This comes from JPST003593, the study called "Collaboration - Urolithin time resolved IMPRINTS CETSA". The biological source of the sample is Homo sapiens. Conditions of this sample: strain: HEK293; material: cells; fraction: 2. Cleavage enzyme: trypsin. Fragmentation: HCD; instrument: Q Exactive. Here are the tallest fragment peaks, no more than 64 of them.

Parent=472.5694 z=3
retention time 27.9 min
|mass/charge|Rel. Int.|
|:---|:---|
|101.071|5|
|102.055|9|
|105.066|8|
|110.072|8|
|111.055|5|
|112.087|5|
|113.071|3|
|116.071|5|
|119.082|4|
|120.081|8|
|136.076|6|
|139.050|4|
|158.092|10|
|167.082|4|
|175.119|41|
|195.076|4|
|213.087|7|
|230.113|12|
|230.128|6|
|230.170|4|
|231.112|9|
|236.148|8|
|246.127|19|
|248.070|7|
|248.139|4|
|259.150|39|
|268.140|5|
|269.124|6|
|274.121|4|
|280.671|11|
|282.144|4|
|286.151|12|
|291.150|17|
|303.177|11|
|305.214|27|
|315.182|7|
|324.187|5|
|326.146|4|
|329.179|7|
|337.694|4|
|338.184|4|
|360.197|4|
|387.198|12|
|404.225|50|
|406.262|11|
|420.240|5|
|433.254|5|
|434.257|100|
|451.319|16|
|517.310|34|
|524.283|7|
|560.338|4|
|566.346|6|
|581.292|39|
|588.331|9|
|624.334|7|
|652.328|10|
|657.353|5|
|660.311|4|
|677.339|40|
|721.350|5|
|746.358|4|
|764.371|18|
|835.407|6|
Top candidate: (+304.21)-EM(+15.99)ASC(+57.02)ITQR
Confidence: 0.99
Lower-ranked matches: -
PTMs: a TMTpro tag on the N-terminus, oxidation on M2 and carbamidomethylation on C5 | Calculated mass: 1414.6869 Da | Precursor mass error: -0.4 ppm | Explained intensity: 66% | Cleavages seen: 8 of 8 | Protein: Pre-rRNA-processing protein TSR2 homolog (TSR2, Q969E8) | Species: Homo sapiens | Neutral mass: 1414.686 Da | Order not shown by the fragments: none
What each peak is: 101.071 imm(Q); 102.055 imm(E); 112.087 imm(R-NH3); 158.092 y1-NH3; 175.119 y1; 230.113 internal-TQ; 246.127 internal-C(+57.02)I-CO; 248.070 internal-SC(+57.02); 274.121 internal-C(+57.02)I; 286.151 y2-NH3; 303.177 y2; 305.214 cleaved tag; 387.198 y3-NH3; 404.225 y3; 406.262 a1; 434.257 b1; 517.310 y4; 581.292 b2; 588.331 b3-CH4SO; 624.334 a3; 652.328 b3; 660.311 y5-NH3; 677.339 y5; 721.350 b4-H2O; 746.358 y6-H2O; 764.371 y6; 835.407 y7